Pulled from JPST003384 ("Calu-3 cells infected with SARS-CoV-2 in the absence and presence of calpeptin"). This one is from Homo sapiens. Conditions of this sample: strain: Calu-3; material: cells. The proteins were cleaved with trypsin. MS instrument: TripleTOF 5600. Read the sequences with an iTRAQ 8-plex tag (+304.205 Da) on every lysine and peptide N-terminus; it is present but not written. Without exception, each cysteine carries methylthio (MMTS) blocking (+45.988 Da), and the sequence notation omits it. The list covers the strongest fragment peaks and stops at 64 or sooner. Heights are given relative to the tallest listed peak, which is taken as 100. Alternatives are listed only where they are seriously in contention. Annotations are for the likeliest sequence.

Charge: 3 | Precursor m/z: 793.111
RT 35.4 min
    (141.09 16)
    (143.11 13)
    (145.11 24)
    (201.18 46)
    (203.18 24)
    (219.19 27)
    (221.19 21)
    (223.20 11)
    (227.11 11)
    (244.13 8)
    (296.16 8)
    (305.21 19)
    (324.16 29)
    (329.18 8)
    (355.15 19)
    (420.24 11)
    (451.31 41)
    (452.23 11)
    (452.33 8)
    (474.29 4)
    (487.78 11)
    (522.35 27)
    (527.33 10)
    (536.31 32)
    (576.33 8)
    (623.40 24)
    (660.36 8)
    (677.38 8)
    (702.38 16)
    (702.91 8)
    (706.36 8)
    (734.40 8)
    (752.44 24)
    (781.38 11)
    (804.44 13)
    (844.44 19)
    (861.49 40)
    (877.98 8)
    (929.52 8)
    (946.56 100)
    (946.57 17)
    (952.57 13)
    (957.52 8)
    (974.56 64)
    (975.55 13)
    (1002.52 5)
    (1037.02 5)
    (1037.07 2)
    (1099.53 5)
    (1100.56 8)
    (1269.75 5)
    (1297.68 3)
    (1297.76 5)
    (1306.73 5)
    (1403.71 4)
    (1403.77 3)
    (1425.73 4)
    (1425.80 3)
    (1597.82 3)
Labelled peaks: 451.31 = y1 | 522.35 = y2 | 623.40 = y3 | 752.44 = y4 | 952.57 = y6 | 1306.73 = y9 | 1403.77 = y10 | 702.38 = y10(2+) | 420.24 = b1 | 576.33 = b2 | 804.44 = b4 | 861.49 = b5 | 974.56 = b6 | 487.78 = b6(2+) | 536.31 = b7(2+) | 1297.68 = b9 | 877.98 = b13(2+) | 844.44 = b5-17 | 957.52 = b6-17 | 677.38 = a3 | 946.56 = a6 | 324.16 = internal PPE | 329.18 = internal QSL | 305.21 = tag ion
Peptide candidates:
- DREVGIPPEQSLETAK - firm
Modified residues: only the fixed ones; Formula: C89[13C]14H173N27[15N]2O34; Theoretical neutral mass: 2376.3110 Da; Matched intensity: 58%; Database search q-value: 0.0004; Protein: Actin-related protein 3 (ACTR3, P61158); Position in protein: 210-225; Residues whose order the peaks leave open: E3-V4, P8-E9, S11-L12